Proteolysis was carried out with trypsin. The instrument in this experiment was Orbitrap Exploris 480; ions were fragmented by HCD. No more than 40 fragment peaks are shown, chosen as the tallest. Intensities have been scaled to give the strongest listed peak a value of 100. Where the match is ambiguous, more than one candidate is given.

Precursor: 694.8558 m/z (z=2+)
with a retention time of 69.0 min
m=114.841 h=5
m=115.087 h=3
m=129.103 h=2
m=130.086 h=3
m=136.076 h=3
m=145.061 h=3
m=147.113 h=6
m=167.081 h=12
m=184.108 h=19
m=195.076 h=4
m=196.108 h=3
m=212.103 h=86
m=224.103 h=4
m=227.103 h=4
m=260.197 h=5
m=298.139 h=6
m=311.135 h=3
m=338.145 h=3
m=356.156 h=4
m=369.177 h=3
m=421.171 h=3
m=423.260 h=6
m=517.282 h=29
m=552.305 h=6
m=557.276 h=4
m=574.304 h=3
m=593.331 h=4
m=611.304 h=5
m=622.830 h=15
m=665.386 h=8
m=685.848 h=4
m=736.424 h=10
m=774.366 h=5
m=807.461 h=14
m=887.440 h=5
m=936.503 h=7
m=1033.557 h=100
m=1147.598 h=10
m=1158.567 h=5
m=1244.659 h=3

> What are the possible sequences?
{"GSPNPEAALEYLK": "confident"}

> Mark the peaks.
y1-H2O (129.103), y1-NH3 (130.086), imm Y (136.076), b2 (145.061), y1 (147.113), internal-PN-CO (184.108), internal-PN (212.103), b3-H2O (224.103), internal-PE (227.103), y2 (260.197), internal-PEA (298.139), b4-H2O (338.145), b4 (356.156), internal-PEAA (369.177), y3 (423.260), y9++ (517.282), y4 (552.305), y10++ (574.304), internal-PEAALE (611.304), y11++ (622.830), y5 (665.386), precursor-H2O++ (685.848), y6 (736.424), y7 (807.461), y8 (936.503), y9 (1033.557), y10 (1147.598), y11 (1244.659)

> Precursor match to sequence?
Error in ppm: -0.9 (calculated m/z 694.8564).

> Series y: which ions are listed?
y1, y2, y3, y4, y5, y6, y7, y8, y9, y10 and y11.

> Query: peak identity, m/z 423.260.
The ion y3 accounts for m/z 423.260: the last 3 residues (YLK), charge 1+.